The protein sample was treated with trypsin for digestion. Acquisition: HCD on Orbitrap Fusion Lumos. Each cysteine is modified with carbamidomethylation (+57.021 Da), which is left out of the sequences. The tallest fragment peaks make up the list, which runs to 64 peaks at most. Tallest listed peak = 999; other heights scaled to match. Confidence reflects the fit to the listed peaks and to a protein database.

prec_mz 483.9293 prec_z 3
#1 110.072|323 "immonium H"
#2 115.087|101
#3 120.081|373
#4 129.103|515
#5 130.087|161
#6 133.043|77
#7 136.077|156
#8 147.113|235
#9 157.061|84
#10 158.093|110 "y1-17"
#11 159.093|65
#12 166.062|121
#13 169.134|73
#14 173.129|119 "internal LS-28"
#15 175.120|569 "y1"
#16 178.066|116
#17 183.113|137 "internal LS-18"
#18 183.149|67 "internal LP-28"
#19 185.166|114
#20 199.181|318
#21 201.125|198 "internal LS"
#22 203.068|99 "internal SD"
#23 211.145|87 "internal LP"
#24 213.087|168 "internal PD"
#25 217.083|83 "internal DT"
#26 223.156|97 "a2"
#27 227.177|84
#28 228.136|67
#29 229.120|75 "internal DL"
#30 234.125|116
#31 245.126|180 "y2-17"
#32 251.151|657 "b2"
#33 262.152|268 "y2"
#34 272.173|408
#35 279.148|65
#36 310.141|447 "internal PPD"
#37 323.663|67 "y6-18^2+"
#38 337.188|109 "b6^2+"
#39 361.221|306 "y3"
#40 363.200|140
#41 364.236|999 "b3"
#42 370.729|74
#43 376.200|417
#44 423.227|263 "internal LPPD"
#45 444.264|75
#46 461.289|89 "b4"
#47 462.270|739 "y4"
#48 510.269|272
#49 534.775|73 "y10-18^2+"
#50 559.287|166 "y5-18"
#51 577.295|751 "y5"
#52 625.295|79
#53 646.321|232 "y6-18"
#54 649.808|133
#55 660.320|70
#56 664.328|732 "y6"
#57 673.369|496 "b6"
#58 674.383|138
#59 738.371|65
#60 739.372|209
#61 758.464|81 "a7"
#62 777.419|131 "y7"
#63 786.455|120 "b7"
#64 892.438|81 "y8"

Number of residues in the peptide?
Length: 13 residues.

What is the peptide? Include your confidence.
LHLPPDLSDTVSR, probability 99%

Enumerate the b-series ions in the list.
b2, b3, b4, b6 and b7.

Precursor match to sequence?
m/z (calc) = 483.9281; error = +2.6 ppm.